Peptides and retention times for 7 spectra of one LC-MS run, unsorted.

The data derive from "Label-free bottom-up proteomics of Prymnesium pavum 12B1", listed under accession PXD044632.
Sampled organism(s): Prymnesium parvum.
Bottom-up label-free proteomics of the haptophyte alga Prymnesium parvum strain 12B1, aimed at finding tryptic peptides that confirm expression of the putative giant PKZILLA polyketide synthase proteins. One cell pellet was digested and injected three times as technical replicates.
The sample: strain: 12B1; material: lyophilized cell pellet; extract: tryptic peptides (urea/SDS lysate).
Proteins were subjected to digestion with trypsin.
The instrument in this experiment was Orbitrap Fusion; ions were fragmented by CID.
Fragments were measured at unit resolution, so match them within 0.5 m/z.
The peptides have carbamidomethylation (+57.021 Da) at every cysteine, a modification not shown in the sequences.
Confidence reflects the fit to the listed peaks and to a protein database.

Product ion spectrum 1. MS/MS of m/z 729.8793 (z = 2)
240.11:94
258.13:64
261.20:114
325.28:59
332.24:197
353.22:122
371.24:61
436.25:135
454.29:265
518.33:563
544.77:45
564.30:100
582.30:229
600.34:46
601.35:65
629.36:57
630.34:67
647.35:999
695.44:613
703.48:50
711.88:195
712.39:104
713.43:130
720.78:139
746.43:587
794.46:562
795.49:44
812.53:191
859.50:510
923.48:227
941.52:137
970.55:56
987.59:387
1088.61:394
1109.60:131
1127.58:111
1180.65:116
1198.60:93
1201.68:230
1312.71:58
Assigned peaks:
m/z 261.20: y2 +NK
m/z 332.24: y3 +A
m/z 518.33: y4 +W
m/z 647.35: y5 +E
m/z 746.43: y6 +V
m/z 859.50: y7 +L
m/z 987.59: y8 +Q
m/z 1088.61: y9 +T
m/z 544.77: y9++
m/z 1201.68: y10 +L
m/z 601.35: y10++
m/z 258.13: b2 +EQ
m/z 371.24: b3 +L
m/z 600.34: b5 +TQ
m/z 713.43: b6 +L
m/z 812.53: b7 +V
m/z 941.52: b8 +E
m/z 1127.58: b9 +W
m/z 1198.60: b10 +A
m/z 629.36: y5-H2O
m/z 630.34: y5-NH3
m/z 970.55: y8-NH3
m/z 240.11: b2-H2O
m/z 353.22: b3-H2O
m/z 454.29: b4-H2O
m/z 582.30: b5-H2O
m/z 695.44: b6-H2O
m/z 794.46: b7-H2O
m/z 923.48: b8-H2O
m/z 1109.60: b9-H2O
m/z 1180.65: b10-H2O
m/z 720.78: parent-H2O++
Best match: EQLTQLVEWANK
Assignment confidence: 99%
Eluted at 95.2 min

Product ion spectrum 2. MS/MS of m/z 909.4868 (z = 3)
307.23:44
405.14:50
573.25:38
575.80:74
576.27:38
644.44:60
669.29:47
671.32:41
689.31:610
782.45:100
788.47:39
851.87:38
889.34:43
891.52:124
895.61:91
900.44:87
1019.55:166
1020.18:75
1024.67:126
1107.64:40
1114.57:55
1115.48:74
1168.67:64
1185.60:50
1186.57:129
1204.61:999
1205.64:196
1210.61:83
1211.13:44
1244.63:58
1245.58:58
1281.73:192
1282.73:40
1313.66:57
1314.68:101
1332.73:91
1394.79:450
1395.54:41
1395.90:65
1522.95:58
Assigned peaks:
m/z 307.23: y2 +CK
m/z 689.31: y6
m/z 788.47: y7 +V
m/z 889.34: y8 +T
m/z 1204.61: y11 +PSM
m/z 1332.73: y12 +K
m/z 851.87: y16++
m/z 669.29: b6
m/z 782.45: b7 +L
m/z 895.61: b8 +L
m/z 1024.67: b9 +E
m/z 1168.67: b11 +GS
m/z 1281.73: b12 +L
m/z 1394.79: b13 +L
m/z 1522.95: b14 +K
m/z 1019.55: b19++
m/z 1210.61: b23++
m/z 671.32: y6-H2O
m/z 1186.57: y11-H2O
m/z 1314.68: y12-H2O
m/z 1205.64: y11 iso1
m/z 1282.73: b12 iso1
Best match: LRENGVLLEGSLLKPSMTVPGVECK
Assignment confidence: 99%
Eluted at 91.8 min

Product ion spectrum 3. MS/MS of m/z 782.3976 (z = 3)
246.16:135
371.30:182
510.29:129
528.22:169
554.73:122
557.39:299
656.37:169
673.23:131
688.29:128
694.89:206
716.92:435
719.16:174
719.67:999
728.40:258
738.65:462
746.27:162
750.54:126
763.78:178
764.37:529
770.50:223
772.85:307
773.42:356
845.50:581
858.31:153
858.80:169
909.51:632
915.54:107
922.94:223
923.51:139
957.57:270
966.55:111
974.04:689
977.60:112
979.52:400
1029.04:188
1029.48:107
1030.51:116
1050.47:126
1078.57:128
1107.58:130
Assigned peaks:
m/z 246.16: y2 +AR
m/z 957.57: y9
m/z 557.39: y10++ +R
m/z 688.29: y12++ +YV
m/z 716.92: y13++ +G
m/z 845.50: y15++ +QE
m/z 909.51: y16++ +Q
m/z 974.04: y17++ +E
m/z 1030.51: y18++ +L
m/z 1107.58: y20++ +GP
m/z 528.22: b5
m/z 656.37: b6 +Q
m/z 694.89: b12++
m/z 1050.47: b19++
m/z 510.29: b5-H2O
Best match: MGPLEQQEGYVRPALLSTEAR
Assignment confidence: 99%
Eluted at 84.5 min

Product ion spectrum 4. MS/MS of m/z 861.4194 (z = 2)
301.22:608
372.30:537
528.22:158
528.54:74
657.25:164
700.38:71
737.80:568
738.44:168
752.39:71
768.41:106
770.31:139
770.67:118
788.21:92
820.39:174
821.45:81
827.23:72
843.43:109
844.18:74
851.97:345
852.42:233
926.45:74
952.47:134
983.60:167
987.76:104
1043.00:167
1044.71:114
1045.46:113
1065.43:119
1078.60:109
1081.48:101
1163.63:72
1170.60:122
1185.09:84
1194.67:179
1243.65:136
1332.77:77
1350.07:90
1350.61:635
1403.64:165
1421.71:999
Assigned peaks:
m/z 301.22: y3 +PGK
m/z 372.30: y4 +A
m/z 528.22: y6 +GV
m/z 657.25: y7 +E
m/z 770.67: y8 +L
m/z 926.45: y10 +GV
m/z 983.60: y11 +G
m/z 1243.65: y13 +ME
m/z 952.47: b9
m/z 1065.43: b10 +L
m/z 1194.67: b11 +E
m/z 1350.61: b13 +GV
m/z 1421.71: b14 +A
m/z 752.39: y8-H2O
m/z 1332.77: b13-H2O
m/z 1403.64: b14-H2O
m/z 768.41: y15++ or a7
m/z 851.97: parent-H2O++
Best match: SVYEMEGGVLEGVAPGK
Assignment confidence: 99%
Eluted at 86.6 min

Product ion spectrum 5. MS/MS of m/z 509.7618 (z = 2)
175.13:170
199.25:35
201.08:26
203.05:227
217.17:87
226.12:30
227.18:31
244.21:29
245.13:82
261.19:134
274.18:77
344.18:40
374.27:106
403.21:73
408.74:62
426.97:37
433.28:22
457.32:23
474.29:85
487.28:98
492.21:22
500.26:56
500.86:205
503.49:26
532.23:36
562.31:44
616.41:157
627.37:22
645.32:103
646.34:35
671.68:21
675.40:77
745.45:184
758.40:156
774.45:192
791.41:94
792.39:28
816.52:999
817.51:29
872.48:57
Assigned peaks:
m/z 261.19: y2 +NK
m/z 374.27: y3 +I
m/z 487.28: y4 +L
m/z 616.41: y5 +E
m/z 745.45: y6 +E
m/z 816.52: y7 +A
m/z 408.74: y7++
m/z 474.29: y8++ +M
m/z 203.05: b2 +AM
m/z 274.18: b3 +A
m/z 403.21: b4 +E
m/z 532.23: b5 +E
m/z 645.32: b6 +L
m/z 758.40: b7 +I
m/z 872.48: b8 +N
m/z 627.37: b6-H2O
m/z 175.13: a2
m/z 500.86: parent-H2O++
m/z 646.34: b6 iso1
m/z 817.51: y7 iso1
Best match: AMAEELINK
Assignment confidence: 99%
Eluted at 51.4 min

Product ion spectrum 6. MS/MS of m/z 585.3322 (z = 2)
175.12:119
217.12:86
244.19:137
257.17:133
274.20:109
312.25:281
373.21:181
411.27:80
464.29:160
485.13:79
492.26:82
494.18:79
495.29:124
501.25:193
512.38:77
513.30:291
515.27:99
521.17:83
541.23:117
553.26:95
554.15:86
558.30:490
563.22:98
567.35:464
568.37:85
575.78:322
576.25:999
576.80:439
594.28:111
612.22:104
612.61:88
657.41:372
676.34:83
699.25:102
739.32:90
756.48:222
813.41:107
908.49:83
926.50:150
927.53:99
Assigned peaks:
m/z 175.12: y1 +R
m/z 501.25: y5
m/z 558.30: y6 +G
m/z 657.41: y7 +V
m/z 756.48: y8 +V
m/z 513.30: b6
m/z 908.49: b11
m/z 244.19: y2-H2O
m/z 541.23: y6-NH3
m/z 512.38: y11-H2O++
m/z 495.29: b6-H2O
m/z 594.28: b7-H2O
m/z 576.25: parent-H2O++
Best match: AGATIVVGPAASR
Assignment confidence: 99%
Eluted at 46.4 min

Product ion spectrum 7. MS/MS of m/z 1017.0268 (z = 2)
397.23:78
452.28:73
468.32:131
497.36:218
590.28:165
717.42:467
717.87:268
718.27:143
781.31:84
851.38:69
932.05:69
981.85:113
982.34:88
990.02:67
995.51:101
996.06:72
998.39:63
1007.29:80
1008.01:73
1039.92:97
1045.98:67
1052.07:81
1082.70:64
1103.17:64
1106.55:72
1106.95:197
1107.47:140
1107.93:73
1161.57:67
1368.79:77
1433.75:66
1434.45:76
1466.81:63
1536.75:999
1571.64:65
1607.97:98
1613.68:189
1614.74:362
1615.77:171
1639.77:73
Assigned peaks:
m/z 397.23: y3 +YSK
m/z 468.32: y4 +A
m/z 995.51: y9
m/z 1082.70: y10 +S
m/z 1368.79: y13 +DGN
m/z 1536.75: y15 +PA
m/z 1607.97: y16 +A
m/z 932.05: y19++ +LAA
m/z 981.85: y20++ +V
m/z 497.36: b6
m/z 1466.81: b16
m/z 1008.01: parent-H2O++
Best match: AVLAAAPADGNSIDSIVAYSK
Assignment confidence: 99%
Eluted at 92.1 min